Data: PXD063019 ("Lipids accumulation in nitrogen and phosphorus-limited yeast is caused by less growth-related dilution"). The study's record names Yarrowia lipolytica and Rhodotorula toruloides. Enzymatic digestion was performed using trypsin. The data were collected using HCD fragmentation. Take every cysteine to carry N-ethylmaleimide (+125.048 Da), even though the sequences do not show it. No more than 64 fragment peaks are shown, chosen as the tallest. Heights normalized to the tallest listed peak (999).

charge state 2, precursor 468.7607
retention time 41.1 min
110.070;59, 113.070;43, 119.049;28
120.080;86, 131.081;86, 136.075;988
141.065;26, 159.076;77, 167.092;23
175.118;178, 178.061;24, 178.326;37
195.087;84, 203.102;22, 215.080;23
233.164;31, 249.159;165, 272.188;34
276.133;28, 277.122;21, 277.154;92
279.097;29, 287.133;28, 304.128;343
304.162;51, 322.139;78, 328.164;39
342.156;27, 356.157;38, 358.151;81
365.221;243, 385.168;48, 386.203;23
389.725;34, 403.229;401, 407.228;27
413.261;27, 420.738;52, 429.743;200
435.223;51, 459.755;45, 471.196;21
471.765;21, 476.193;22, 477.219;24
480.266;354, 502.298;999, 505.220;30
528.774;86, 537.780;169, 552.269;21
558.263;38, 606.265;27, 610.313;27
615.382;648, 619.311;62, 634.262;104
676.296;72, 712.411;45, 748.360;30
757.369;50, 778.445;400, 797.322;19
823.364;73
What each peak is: 175.118 is y1, 304.162 is y2, 403.229 is y3, 502.298 is y4, 615.382 is y5, 778.445 is y6, 389.725 is y6(2+), 159.076 is b2, 322.139 is b3, 435.223 is b4, 287.133 is y2-NH3, 386.203 is y3-NH3, 141.065 is b2-H2O, 304.128 is b3-H2O, 131.081 is a2, 407.228 is a4, 459.755 is precursor-H2O(2+), 249.159 is int YL-CO, 277.154 is int YL, 136.075 is immonium Y
Hits:
1) GTYLVVER: confident, 99%
Calculated monoisotopic mass: 935.5076 Da
Share of listed intensity explained: 64%
Backbone bonds with an ion: 6 of 7
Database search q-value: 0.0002